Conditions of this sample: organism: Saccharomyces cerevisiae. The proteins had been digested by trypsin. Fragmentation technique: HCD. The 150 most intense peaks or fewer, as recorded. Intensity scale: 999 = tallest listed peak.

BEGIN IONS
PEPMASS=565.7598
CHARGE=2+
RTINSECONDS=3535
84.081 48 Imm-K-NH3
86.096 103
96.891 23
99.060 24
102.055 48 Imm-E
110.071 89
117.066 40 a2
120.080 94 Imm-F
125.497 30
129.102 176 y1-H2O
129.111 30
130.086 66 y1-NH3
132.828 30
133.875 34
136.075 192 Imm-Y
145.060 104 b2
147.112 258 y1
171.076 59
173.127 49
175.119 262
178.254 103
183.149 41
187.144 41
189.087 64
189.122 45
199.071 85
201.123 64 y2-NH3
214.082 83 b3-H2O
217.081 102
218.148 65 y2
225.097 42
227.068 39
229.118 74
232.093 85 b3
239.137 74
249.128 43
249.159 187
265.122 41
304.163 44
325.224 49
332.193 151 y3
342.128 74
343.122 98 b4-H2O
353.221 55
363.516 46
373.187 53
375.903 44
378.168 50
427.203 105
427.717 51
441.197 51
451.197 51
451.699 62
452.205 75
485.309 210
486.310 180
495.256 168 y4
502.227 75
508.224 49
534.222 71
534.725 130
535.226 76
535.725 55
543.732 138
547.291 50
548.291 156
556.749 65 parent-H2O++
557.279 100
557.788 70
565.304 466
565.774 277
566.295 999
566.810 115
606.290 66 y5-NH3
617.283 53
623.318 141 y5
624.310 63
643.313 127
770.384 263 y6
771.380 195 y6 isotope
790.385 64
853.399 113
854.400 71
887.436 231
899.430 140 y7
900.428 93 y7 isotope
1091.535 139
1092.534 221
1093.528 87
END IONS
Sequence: SGSEFQYNAK 99%
Molecular formula: C49H71N13O18 | Calculated monoisotopic mass: 1129.5040 Da | Share of listed intensity explained: 28% | Backbone bonds with an ion: 8 of 9 | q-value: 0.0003 | Neutral mass: 1129.505 Da